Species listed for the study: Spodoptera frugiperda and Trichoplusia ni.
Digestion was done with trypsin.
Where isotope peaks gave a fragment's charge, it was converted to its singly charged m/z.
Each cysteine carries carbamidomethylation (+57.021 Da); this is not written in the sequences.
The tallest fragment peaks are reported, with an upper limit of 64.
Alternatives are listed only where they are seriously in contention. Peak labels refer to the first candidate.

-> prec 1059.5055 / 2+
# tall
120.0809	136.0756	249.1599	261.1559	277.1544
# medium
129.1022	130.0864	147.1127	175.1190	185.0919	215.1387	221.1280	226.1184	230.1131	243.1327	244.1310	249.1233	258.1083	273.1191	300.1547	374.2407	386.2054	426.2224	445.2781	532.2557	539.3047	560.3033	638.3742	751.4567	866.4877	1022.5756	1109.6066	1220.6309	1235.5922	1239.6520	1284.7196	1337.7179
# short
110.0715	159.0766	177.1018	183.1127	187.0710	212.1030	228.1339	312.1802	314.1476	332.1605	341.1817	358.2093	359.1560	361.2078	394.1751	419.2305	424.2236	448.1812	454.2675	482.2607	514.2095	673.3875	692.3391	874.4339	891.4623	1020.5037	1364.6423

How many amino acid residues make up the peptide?
17 residues long.

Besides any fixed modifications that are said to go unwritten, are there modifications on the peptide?
Yes, the following: dioxidation on W11.

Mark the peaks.
147.1127 [y1] | 261.1559 [y2] | 374.2407 [y3] | 445.2781 [y4] | 560.3033 [y5] | 673.3875 [y6] | 891.4623 [y7] | 1020.5037 [y8] | 1235.5922 [y10] | 1364.6423 [y11] | 277.1544 [b2] | 424.2236 [b3] | 129.1022 [y1-H2O] | 130.0864 [y1-NH3] | 244.1310 [y2-NH3] | 874.4339 [y7-NH3] | 249.1599 [a2] | 300.1547 [internal LDA] | 359.1560 [internal TQE] | 120.0809 [immonium F] | 136.0756 [immonium Y]

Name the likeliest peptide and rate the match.
1. LYFTTQESQEW[Dioxidation]LDALNK (confidence 0.90)

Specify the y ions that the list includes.
y1, y2, y3, y4, y5, y6, y7, y8, y10 and y11.

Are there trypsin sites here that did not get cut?
No, none.

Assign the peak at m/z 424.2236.
That peak, m/z 424.2236, is b3: the first 3 residues (LYF), charge 1+.

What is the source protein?
Ubiquitin conjugation factor E4 B (LOC118272028, A0A9R0DM84, Spodoptera frugiperda), residues 667 to 683; number of other genes with the same peptide: 1.